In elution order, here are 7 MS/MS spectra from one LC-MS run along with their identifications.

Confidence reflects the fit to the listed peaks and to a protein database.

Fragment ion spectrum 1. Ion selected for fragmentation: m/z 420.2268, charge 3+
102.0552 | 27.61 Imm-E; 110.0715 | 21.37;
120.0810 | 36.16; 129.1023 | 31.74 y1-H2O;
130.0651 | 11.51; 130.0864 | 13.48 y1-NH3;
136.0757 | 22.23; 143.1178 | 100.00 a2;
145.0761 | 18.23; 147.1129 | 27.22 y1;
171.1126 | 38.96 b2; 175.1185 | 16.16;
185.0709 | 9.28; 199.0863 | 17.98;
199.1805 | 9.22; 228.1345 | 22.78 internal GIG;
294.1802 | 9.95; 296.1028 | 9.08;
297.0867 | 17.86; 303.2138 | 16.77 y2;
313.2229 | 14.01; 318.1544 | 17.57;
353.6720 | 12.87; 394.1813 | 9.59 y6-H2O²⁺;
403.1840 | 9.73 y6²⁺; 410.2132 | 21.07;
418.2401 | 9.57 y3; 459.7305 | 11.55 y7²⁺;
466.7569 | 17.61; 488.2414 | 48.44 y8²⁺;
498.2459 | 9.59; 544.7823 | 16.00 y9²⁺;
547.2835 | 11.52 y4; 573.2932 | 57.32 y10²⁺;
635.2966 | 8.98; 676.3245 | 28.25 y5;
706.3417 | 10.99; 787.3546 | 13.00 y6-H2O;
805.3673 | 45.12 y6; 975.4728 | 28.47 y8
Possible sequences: {"IGIGIEEEDRK": "99%"}
Mass error: +1.7 ppm

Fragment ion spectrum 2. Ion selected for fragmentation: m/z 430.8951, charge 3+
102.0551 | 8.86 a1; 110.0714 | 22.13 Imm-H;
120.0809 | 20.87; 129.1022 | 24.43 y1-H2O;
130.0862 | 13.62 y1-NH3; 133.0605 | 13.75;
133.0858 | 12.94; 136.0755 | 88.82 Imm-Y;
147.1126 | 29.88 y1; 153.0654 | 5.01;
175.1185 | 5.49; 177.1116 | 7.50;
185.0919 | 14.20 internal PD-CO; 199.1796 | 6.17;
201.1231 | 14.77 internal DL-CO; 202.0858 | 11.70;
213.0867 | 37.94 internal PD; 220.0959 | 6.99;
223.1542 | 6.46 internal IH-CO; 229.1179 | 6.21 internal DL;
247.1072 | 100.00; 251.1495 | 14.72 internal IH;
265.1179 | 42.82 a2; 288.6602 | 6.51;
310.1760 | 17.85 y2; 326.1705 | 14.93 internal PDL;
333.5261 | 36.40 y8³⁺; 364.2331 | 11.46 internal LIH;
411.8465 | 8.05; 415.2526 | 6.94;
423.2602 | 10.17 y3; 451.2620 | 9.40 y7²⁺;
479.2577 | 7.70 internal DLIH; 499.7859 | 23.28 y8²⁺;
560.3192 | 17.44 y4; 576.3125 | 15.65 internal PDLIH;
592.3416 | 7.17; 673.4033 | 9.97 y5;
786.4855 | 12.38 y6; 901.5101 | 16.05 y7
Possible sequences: {"EYPDLIHIYK": "99%"}
Mass error: -1.6 ppm

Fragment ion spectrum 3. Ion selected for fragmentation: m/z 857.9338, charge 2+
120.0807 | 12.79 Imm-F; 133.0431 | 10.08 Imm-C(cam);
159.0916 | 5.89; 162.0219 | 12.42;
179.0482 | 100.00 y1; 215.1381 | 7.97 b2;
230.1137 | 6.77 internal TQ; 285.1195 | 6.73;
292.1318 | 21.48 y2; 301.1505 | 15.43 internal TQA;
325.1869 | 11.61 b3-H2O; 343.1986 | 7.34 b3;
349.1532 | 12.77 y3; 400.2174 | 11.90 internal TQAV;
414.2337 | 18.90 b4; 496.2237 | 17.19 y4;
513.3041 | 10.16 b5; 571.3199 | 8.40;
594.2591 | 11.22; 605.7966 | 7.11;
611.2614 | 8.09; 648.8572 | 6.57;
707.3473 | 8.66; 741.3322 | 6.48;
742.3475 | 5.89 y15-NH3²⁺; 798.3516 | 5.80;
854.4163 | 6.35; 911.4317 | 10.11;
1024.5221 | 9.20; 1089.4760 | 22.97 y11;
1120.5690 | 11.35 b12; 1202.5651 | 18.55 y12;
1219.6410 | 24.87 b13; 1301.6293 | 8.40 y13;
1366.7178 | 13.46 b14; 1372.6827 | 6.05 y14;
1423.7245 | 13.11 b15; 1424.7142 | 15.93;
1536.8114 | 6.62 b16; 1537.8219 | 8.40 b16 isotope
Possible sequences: {"ITQAVLGAHDGGVFGLC(cam)": "99%"}
Mass error: +1.3 ppm

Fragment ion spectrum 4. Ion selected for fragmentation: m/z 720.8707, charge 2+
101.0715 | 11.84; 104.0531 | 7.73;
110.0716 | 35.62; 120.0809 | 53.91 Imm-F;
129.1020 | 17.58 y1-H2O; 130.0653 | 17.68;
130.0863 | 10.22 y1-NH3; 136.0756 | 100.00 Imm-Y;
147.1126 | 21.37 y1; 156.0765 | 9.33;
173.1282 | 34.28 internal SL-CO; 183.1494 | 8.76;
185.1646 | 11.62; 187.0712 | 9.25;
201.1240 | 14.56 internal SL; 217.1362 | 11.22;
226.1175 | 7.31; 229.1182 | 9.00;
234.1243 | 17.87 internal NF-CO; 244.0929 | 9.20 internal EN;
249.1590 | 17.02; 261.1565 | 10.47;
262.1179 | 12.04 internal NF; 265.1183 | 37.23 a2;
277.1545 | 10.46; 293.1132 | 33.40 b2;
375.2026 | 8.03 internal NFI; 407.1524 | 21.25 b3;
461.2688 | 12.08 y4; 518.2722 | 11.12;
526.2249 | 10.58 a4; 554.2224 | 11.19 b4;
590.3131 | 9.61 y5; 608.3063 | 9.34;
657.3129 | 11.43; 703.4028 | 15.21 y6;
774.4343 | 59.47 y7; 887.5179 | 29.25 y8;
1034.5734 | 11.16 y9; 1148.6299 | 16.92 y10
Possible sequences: {"YENFIALENSLK": "99%"}
Mass error: -1.9 ppm

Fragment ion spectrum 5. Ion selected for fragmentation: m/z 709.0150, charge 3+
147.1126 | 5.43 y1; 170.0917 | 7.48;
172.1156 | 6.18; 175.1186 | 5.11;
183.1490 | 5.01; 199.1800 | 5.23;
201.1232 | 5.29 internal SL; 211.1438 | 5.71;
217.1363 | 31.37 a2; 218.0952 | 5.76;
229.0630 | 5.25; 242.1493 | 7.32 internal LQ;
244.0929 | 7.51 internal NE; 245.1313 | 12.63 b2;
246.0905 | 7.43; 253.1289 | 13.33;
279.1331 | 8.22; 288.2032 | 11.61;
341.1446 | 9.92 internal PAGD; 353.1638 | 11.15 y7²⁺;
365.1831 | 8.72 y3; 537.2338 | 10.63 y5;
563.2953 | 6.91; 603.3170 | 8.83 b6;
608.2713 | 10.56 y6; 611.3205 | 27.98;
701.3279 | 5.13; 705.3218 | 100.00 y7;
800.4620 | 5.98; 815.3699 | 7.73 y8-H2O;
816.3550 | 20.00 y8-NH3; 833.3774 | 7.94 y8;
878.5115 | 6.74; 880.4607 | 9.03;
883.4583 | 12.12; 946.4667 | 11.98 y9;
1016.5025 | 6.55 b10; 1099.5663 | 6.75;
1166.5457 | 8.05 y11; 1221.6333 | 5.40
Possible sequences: {"MIASSLLNEGYLQPAGDMSK": "99%"}
Mass error: +0.0 ppm

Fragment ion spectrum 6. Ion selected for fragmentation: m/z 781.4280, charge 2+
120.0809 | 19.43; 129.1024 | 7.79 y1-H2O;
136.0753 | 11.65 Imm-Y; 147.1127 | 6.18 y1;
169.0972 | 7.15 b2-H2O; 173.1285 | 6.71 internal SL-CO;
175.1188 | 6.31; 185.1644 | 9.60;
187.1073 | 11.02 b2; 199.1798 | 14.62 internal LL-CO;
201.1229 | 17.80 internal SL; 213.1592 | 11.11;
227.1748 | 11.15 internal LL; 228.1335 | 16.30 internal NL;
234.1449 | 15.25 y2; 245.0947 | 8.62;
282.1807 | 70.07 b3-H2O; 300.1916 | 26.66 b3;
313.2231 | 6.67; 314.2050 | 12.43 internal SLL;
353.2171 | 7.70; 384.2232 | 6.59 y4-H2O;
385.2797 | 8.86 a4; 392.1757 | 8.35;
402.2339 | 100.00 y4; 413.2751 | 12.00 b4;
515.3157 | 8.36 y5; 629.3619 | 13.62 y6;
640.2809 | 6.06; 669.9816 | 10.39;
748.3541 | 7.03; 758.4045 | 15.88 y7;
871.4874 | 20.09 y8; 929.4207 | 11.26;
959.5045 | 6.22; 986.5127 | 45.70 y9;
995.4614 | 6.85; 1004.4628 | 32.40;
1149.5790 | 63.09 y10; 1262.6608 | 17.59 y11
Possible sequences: {"VSLLYDLENLPASK": "99%"}
Mass error: +1.0 ppm

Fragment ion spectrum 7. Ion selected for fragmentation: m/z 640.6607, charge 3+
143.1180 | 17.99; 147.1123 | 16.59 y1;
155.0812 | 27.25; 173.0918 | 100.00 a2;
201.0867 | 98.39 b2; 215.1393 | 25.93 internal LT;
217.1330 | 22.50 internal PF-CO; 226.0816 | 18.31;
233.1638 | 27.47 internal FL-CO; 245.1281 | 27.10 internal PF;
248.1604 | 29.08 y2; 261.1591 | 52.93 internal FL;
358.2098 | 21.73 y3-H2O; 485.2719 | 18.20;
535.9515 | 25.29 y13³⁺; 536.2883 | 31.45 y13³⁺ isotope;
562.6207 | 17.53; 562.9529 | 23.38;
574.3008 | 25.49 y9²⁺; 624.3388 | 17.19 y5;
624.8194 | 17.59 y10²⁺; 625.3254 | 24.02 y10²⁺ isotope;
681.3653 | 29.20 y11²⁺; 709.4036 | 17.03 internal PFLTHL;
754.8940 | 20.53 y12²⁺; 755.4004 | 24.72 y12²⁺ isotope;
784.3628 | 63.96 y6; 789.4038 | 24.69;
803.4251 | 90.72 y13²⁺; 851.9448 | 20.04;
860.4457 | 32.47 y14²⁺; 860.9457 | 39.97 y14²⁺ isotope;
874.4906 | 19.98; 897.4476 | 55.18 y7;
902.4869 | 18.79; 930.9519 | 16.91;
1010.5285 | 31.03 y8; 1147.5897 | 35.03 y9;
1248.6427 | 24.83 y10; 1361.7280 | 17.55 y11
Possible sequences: {"AENPFLTHLIC(cam)TFQTK": "99%"}
Mass error: -0.4 ppm

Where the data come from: The origin of the sample is Homo sapiens. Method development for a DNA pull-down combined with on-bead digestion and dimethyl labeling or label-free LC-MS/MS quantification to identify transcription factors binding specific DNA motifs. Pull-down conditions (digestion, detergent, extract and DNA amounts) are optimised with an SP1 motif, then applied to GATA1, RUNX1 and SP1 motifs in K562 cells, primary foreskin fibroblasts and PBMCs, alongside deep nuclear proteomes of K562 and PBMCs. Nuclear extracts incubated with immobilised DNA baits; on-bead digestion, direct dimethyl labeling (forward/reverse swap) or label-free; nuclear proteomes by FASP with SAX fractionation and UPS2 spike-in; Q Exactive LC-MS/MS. The sample: material: peripheral blood mononuclear cell nuclear extract; treatment: none (nuclear proteome); extract: nuclear extract, FASP digest; method: label-free, SAX fractionation; fraction: SAX pH 6. The method of fragmentation was HCD.